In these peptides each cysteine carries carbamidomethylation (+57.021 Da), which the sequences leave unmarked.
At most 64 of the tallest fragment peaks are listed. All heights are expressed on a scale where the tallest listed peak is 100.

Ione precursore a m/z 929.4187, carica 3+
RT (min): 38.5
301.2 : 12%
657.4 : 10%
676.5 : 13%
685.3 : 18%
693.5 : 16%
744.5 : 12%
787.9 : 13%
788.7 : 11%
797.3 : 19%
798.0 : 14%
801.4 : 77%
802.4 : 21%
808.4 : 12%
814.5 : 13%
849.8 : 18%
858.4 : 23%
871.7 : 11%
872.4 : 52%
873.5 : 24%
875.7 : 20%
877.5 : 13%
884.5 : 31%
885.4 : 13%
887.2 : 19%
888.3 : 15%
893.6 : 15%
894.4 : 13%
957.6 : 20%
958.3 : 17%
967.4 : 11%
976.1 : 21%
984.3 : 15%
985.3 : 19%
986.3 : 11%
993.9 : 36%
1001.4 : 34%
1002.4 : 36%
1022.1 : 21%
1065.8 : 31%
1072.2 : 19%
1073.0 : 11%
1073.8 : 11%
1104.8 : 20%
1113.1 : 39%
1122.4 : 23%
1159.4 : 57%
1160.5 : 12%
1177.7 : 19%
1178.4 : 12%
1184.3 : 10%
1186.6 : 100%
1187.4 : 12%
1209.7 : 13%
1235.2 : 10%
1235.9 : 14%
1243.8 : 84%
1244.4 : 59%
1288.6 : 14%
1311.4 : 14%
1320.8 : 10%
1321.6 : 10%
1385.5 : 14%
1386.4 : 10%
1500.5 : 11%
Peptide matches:
  AGGSNGSNNGNNNNLNQSAEAGSIENPGK (confidence 0.90)
Chemical formula: C107H172N40O48; Theoretical neutral mass: 2785.2248 Da; Error: +3.4 ppm; Explained intensity: 55%; Protein match: Interference hedgehog (ihog, Q9VM64); Protein's organism: Drosophila melanogaster; Measured neutral mass: 2785.234 Da; Residues the ladder does not order: A1-L15, N16-Q17, S18-A19, I24-E25, P27-K29
Matched peaks: 301.2 (y_3), 657.4 (y_6), 693.5 (b_15(2+)), 744.5 (y_7), 801.4 (y_8), 802.4 (y_8 M+1), 814.5 (b_17(2+)), 872.4 (y_9), 873.5 (y_9 M+1), 884.5 (b_19-18(2+)), 893.6 (b_19(2+)), 958.3 (b_20(2+)), 984.3 (b_21-18(2+) or y_10-17), 993.9 (b_21(2+)), 1001.4 (y_10), 1022.1 (b_22(2+)), 1065.8 (b_23(2+)), 1113.1 (b_24-18(2+)), 1159.4 (y_12), 1160.5 (y_12 M+1), 1177.7 (b_25-18(2+)), 1186.6 (b_25(2+)), 1243.8 (b_26(2+)), 1320.8 (b_28(2+) or y_27-18(2+)), 1385.5 (b_15), 1386.4 (b_15 M+1)

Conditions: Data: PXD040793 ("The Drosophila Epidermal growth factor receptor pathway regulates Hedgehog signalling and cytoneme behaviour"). Species sampled: Drosophila melanogaster. The sample: material: whole larvae; genotype: act-Gal4, Gal80ts > UAS-Ihog-RFP; treatment: RFP-Trap pull-down of Ihog-RFP; time: 18 h transgene expression; extract: RFP-Trap immunoprecipitate. Proteins were cut into peptides with trypsin. The spectra come from LTQ Orbitrap Velos, and fragmentation was by CID. Fragment tolerance: 0.5 m/z.